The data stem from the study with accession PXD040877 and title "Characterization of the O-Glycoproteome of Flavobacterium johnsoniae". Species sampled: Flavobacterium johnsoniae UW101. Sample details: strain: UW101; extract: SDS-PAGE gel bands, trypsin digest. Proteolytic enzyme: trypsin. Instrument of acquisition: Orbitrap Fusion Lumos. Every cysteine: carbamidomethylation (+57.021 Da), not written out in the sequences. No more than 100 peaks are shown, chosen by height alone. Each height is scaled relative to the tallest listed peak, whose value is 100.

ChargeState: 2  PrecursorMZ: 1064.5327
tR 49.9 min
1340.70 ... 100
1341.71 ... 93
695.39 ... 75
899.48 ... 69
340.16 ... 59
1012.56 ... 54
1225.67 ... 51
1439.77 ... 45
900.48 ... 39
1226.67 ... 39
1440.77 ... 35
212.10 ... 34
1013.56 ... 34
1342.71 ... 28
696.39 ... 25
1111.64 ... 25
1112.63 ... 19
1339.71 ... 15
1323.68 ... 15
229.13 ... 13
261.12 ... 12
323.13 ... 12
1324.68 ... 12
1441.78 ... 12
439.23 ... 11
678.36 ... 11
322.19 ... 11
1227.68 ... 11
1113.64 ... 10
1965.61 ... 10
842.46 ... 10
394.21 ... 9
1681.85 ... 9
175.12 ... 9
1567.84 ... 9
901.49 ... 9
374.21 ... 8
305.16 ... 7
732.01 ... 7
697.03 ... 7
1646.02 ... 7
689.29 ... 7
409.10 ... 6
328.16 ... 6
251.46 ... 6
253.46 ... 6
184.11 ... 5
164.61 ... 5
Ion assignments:
  175.12 y1
  322.19 y2
  695.39 y5
  842.46 y6
  899.48 y7
  1012.56 y8
  1111.64 y9
  1225.67 y10
  1340.70 y11
  1439.77 y12
  1567.84 y13
  1681.85 y14
  689.29 b6
  305.16 y2-NH3
  678.36 y5-NH3
  1323.68 y11-NH3
  184.11 int(PN-CO)
  212.10 int(PN)
  261.12 int(PY)
  340.16 int(PNQ)
  374.21 int(PYI)
  439.23 int(PNQV)
  696.39 y5 13C
  900.48 y7 13C
  901.49 y7 13C2
  1013.56 y8 13C
  1112.63 y9 13C
  1113.64 y9 13C2
  1226.67 y10 13C
  1227.68 y10 13C2
  1324.68 y11-NH3 13C
  1341.71 y11 13C
  1342.71 y11 13C2
  1440.77 y12 13C
  1441.78 y12 13C2
Interpretation: SDFPNQVN[+0.9840]NVLGFPYIFR - 0.95
Modified residues: deamidation on N8 | Molecular formula: C100H142N24O28 | Calculated mass: 2127.0425 Da | Precursor mass error: +3.9 ppm | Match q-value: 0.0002